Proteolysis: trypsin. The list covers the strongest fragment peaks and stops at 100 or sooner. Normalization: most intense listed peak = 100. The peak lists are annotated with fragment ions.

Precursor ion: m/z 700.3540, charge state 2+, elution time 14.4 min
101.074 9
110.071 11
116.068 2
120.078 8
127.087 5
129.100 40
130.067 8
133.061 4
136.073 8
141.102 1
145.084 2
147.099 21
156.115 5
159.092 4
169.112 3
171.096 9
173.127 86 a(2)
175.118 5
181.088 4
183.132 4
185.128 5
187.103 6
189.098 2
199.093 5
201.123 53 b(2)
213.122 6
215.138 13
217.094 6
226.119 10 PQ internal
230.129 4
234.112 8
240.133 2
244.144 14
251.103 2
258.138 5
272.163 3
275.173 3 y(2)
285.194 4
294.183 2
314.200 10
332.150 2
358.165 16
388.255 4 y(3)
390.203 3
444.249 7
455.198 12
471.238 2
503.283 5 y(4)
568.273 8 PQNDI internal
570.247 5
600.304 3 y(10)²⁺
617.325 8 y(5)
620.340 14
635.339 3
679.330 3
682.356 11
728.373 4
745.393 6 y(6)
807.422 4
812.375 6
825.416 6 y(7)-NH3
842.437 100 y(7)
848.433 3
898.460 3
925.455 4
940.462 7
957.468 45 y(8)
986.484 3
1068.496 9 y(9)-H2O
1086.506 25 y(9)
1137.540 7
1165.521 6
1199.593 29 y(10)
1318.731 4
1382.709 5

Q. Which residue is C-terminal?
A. Lysine, K.

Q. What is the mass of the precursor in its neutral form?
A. Computed: 1398.693 Da. Method: (m/z − 1.00728) × 2.

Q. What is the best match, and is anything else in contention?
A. TVLEDPQNDIQK
Assignment confidence: very strong, 99%

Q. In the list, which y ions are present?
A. y2, y3, y4, y5, y6, y7, y8, y9 and y10.

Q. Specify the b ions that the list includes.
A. b2.

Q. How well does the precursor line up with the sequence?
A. -4.0 ppm, based on a calculated m/z of 700.3568.